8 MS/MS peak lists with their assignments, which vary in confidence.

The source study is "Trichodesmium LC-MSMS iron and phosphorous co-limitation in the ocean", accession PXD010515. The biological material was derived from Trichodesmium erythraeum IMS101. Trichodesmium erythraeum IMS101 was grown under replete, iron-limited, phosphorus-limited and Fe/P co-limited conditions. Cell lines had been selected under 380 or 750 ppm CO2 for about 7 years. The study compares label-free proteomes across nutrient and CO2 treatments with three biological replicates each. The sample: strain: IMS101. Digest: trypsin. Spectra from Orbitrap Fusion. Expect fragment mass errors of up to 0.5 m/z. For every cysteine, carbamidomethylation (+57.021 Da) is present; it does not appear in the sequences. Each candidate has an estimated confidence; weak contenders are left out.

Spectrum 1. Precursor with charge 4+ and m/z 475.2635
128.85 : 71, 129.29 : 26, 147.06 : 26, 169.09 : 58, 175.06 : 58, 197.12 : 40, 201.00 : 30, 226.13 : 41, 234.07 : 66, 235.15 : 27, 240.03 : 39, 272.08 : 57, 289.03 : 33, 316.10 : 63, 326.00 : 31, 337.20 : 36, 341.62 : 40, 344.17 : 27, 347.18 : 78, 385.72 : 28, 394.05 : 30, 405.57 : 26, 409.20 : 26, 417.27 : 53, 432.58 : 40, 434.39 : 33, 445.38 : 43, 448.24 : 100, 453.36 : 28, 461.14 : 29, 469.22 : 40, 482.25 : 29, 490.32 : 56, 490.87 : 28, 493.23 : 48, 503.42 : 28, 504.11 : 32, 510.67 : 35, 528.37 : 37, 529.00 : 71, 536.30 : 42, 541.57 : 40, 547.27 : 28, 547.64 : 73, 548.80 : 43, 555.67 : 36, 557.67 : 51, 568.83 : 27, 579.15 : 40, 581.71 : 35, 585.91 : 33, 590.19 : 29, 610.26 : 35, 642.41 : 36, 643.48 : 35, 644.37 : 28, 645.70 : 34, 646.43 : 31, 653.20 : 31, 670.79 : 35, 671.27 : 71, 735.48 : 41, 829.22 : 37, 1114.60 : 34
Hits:
  GSIGN(+0.98)KNLEVDKEIKPR: low, 50%
  GSIGNKN(+0.98)LEVDKEIKPR: very low, 30%
  anything else: very low, 20%
The site of the modification is ambiguous.
Assignments, taking the likeliest candidate:
| m/z | ion |
|---|---|
| 175.06 | y1 |
| 201.00 | y3^2 |
| 272.08 | y2 |
| 385.72 | y6^2 |
| 493.23 | y8^2 |
| 557.67 | y9^2 |
| 642.41 | y5 |
| 671.27 | y11^2 |

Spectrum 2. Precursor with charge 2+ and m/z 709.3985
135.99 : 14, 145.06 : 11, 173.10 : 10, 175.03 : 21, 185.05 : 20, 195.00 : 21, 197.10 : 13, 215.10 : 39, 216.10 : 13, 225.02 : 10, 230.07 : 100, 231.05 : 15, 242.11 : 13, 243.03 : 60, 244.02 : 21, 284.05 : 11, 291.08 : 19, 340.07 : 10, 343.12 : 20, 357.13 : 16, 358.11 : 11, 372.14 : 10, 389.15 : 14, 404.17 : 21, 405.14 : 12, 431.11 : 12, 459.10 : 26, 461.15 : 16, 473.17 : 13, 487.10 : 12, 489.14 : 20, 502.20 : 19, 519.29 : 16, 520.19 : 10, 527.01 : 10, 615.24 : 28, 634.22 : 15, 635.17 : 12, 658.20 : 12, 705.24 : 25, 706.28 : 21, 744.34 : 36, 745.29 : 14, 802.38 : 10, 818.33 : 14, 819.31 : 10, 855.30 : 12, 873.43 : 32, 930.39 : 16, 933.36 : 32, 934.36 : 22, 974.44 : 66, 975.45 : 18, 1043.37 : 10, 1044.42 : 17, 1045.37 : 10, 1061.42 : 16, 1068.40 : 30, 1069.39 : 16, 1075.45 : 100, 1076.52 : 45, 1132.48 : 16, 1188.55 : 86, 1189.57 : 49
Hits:
  TQLTTEEILTLR: very high, 99%
Molecular formula: C61H108N16O22
Assignments:
| m/z | ion |
|---|---|
| 175.03 | y1 |
| 230.07 | b2 |
| 343.12 | b3 |
| 372.14 | y3-NH3 |
| 389.15 | y3 |
| 502.20 | y4 |
| 615.24 | y5 |
| 744.34 | y6 |
| 745.29 | y6 M+1 |
| 873.43 | y7 |
| 974.44 | y8 |
| 975.45 | y8 M+1 |
| 1075.45 | y9 |
| 1076.52 | y9 M+1 |
| 1188.55 | y10 |
| 1189.57 | y10 M+1 |

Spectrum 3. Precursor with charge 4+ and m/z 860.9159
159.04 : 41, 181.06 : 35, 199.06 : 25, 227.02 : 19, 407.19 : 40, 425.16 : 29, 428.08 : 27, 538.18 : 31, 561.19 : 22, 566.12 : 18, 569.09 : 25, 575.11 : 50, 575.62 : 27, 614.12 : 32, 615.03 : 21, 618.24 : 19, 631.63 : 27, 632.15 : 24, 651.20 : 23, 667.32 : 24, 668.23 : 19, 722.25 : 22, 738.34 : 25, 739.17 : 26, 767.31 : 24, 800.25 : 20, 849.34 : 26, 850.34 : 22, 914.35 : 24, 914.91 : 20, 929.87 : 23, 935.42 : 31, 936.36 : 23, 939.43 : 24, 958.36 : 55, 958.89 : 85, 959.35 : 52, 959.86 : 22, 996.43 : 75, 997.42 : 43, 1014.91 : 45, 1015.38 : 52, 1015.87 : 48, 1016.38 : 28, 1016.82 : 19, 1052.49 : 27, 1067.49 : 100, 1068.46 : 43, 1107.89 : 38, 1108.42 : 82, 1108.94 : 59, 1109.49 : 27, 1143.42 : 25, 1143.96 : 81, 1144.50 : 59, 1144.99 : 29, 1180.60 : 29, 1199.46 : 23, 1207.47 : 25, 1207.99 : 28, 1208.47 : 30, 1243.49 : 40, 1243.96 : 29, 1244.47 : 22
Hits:
  VGPMNN(+0.98)GDGLAQAWLGHPIFEDRDGEELFVR: low, 55%
  VGPMN(+0.98)NGDGLAQAWLGHPIFEDRDGEELFVR: very low, 10%
  VGPMNNGDGLAQAWLGHPIFEDRDGEELFVR at M+1: very low, 10%
  VGPMNNGDGLAQ(+0.98)AWLGHPIFEDRDGEELFVR: very low, 5%
  anything else: very low, 20%
Assignments, taking the likeliest candidate:
| m/z | ion |
|---|---|
| 159.04 | immonium W |
| 425.16 | y7^2 |
| 614.12 | b6 |
| 618.24 | y10^2 |
| 739.17 | y18^3 |
| 849.34 | y7 |
| 929.87 | y15^2 |
| 939.43 | b10-NH3 |
| 958.89 | y16^2 |
| 1015.38 | y17^2 |
| 1108.42 | y18^2 |
| 1143.96 | y19^2 |
| 1207.99 | y20^2 |
| 1208.47 | b13-H2O |
| 1243.49 | y21^2 |

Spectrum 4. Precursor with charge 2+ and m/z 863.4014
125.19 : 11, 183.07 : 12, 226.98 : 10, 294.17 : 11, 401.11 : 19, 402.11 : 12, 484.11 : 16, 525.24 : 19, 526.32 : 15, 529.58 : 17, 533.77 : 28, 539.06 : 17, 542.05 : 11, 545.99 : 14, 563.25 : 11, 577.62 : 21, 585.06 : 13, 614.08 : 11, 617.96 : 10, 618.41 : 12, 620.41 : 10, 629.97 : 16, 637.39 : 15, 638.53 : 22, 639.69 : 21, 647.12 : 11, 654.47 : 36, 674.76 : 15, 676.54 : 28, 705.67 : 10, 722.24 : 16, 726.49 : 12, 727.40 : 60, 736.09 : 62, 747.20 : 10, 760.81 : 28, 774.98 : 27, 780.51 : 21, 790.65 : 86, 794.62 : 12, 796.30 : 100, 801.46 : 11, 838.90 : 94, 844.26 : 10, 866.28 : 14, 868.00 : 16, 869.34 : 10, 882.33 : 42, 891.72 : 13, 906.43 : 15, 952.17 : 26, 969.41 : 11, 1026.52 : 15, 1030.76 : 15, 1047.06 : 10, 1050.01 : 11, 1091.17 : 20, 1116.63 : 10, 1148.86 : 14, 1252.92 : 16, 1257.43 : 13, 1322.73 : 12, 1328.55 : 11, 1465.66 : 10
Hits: unidentified

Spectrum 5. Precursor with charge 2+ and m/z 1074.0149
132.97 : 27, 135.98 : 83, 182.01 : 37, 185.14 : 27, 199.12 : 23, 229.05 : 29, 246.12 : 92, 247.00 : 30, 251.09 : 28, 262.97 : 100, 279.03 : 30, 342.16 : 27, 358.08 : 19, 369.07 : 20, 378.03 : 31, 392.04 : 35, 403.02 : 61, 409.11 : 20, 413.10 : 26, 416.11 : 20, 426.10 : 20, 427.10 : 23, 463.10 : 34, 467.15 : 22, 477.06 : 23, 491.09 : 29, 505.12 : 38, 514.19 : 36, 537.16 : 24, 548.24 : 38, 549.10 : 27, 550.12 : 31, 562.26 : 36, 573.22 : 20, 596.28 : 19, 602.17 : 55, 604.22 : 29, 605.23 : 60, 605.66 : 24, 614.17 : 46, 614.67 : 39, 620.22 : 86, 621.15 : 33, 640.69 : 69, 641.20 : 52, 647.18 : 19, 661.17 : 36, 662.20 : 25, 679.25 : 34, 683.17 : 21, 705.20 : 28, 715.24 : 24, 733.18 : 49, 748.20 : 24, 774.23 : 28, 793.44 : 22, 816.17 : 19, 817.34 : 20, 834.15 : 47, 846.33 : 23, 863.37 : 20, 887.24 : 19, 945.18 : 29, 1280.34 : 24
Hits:
  DM(+15.99)SAQALTEYTALLDYVIN: high, 90%
Molecular formula: C94H147N21O34S
Assignments:
| m/z | ion |
|---|---|
| 132.97 | y1 |
| 135.98 | immonium Y |
| 229.05 | y2-NH3 |
| 246.12 | y2 |
| 262.97 | b2 |
| 403.02 | b4-H2O |
| 491.09 | y4-NH3 |
| 602.17 | b6-H2O |
| 620.22 | b6 |
| 621.15 | b6 M+1 |
| 705.20 | a7 |
| 715.24 | b7-H2O |
| 733.18 | b7 |
| 816.17 | b8-H2O |
| 817.34 | b8-NH3 |
| 834.15 | b8 |
| 945.18 | b9-H2O |
| 1280.34 | b12-H2O |

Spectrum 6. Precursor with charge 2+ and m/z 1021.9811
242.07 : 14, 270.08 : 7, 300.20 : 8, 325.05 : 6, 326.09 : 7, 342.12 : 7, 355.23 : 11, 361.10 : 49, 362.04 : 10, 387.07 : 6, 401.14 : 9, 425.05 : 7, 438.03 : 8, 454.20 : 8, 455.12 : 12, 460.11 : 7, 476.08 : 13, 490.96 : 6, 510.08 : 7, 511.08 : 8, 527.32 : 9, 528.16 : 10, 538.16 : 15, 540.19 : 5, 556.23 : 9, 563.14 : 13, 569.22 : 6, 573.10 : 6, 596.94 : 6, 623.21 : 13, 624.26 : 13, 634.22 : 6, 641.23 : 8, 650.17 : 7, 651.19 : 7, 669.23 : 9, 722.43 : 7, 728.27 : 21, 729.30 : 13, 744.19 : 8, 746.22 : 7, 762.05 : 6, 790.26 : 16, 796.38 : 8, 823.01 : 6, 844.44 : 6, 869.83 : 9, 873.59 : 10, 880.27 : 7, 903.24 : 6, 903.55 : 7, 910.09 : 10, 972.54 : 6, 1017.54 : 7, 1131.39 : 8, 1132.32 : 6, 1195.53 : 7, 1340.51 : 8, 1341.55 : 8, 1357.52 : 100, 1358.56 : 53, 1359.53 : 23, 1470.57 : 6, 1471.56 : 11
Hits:
  GAGNSWIPENNINISN(+0.98)GER: very high, 98%
Molecular formula: C85H131N27O32
Assignments:
| m/z | ion |
|---|---|
| 361.10 | y3 |
| 362.04 | y3 M+1 |
| 387.07 | b5 |
| 476.08 | y4 |
| 556.23 | b6-NH3 |
| 563.14 | y5 |
| 573.10 | b6 |
| 669.23 | b7-NH3 |
| 790.26 | y7 |
| 903.55 | y8 |
| 1017.54 | y9 |
| 1131.39 | y10 |
| 1132.32 | y10 M+1 |
| 1340.51 | y12-NH3 |
| 1341.55 | y12-NH3 M+1 |
| 1357.52 | y12 |
| 1358.56 | y12 M+1 |
| 1470.57 | y13 |

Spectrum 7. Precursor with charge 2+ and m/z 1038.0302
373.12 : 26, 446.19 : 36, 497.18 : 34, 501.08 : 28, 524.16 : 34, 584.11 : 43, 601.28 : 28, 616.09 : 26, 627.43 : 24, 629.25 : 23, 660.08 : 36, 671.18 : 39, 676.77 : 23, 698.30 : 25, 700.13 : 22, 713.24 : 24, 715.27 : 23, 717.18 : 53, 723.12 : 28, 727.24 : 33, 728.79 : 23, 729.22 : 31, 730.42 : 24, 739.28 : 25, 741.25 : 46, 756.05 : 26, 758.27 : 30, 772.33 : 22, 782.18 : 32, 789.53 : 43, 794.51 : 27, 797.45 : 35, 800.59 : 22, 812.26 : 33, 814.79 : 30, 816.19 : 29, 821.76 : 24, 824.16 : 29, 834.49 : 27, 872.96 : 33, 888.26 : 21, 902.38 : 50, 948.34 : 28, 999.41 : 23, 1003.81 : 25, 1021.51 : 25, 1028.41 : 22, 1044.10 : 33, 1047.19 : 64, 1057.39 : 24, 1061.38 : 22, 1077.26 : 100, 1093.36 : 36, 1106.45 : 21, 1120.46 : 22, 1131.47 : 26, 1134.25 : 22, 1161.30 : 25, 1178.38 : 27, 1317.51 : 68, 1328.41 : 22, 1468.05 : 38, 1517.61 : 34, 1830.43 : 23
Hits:
  KTN(+0.98)GNIESVNDTEIIEGIK: low, 40%
  KTNGN(+0.98)IESVNDTEIIEGIK: very low, 10%
  anything else: low, 50%
The site of the modification is ambiguous.
Assignments, taking the likeliest candidate:
| m/z | ion |
|---|---|
| 446.19 | y4 |
| 601.28 | a6 |
| 616.09 | y11^2 |
| 629.25 | b6 |
| 741.25 | b7-NH3 |
| 758.27 | b7 |
| 902.38 | y8 |
| 999.41 | y9-H2O |
| 1131.47 | y10 |
| 1317.51 | y12 |

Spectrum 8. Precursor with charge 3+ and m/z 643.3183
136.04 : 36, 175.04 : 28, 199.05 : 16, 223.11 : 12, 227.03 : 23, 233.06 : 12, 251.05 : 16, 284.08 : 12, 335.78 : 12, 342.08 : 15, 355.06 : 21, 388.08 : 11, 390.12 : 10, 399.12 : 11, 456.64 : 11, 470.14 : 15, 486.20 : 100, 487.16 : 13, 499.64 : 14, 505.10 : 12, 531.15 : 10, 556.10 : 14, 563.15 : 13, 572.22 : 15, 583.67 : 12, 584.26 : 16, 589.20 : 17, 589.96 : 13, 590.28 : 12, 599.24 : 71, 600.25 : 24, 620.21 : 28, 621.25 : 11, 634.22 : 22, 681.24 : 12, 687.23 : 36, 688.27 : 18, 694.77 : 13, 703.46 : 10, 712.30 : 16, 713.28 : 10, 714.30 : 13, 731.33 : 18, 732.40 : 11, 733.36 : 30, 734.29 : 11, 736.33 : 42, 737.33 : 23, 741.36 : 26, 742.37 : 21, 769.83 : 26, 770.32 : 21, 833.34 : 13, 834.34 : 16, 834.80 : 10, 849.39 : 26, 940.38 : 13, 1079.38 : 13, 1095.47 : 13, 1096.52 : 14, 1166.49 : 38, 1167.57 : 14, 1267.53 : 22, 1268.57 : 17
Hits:
  YPEN(+0.98)GVTSTELHLPVDR: very high, 98%
Molecular formula: C84H130N22O30
Assignments:
| m/z | ion |
|---|---|
| 136.04 | immonium Y |
| 175.04 | y1 |
| 233.06 | a2 |
| 390.12 | b3 |
| 486.20 | y4 |
| 487.16 | y4 M+1 |
| 505.10 | b4 |
| 531.15 | b10-H2O^2 or y9-H2O^2 |
| 584.26 | y10^2 |
| 589.20 | y16^3 |
| 599.24 | y5 |
| 600.25 | y5 M+1 |
| 634.22 | y11^2 |
| 703.46 | y13-H2O^2 |
| 712.30 | y13^2 |
| 736.33 | y6 |
| 737.33 | y6 M+1 |
| 769.83 | y14^2 |
| 834.34 | y15^2 |
| 849.39 | y7 |
| 1079.38 | b10 |
| 1166.49 | y10 |
| 1167.57 | y10 M+1 |
| 1267.53 | y11 |
| 1268.57 | y11 M+1 |